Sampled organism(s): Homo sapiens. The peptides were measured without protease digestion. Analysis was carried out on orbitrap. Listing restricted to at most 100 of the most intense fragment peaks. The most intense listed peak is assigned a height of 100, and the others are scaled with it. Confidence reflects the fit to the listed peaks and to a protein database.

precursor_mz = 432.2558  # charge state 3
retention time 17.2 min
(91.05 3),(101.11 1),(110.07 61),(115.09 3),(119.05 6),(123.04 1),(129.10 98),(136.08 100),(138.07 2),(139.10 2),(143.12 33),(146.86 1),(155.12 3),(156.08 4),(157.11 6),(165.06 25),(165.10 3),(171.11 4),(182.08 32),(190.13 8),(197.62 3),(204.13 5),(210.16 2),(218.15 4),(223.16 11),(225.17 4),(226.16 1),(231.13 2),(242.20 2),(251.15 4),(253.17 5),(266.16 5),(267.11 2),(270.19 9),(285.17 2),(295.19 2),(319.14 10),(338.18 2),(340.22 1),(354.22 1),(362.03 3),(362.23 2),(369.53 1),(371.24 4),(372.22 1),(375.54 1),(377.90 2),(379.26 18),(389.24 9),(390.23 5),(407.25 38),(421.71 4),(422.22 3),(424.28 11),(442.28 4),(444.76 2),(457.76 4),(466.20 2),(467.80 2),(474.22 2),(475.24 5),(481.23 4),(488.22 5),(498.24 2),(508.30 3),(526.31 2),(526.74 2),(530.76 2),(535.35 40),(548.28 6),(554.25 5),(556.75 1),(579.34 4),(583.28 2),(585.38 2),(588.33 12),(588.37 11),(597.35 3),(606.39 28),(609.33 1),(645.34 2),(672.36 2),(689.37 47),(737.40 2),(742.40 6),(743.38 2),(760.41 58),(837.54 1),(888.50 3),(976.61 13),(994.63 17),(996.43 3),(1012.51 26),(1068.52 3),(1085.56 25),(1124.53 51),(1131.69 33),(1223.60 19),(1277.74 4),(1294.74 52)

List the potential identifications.
RLHKATLRHY (confidence 0.99)

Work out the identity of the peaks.
immonium K (101.11), immonium H (110.07), immonium Y (136.08), y1 (182.08), b3²⁺ (204.13), internal LH-CO (223.16), a2 (242.20), internal LH (251.15), b2-NH3 (253.17), internal HK (266.16), b2 (270.19), b5-NH3²⁺ (295.19), y2 (319.14), b6²⁺ (354.22), internal TLR (371.24), a3 (379.26), b3-H2O (389.24), b3-NH3 (390.23), b3 (407.25), internal ATLR (442.28), y7²⁺ (444.76), y3 (475.24), internal TLRH (508.30), b4 (535.35), y4 (588.33), b5-H2O (588.37), b5 (606.39), y5 (689.37), y6-H2O (742.40), y6-NH3 (743.38), y6 (760.41), y7 (888.50), b8 (976.61)

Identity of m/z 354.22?
m/z 354.22: b6²⁺, the first 6 residues (RLHKAT), charge 2+.

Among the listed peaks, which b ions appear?
b2, b3, b4, b5, b6 and b8.

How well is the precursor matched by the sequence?
By calculation the m/z is 432.2546, which means an error of +2.9 ppm.

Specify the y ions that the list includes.
y1, y2, y3, y4, y5, y6 and y7.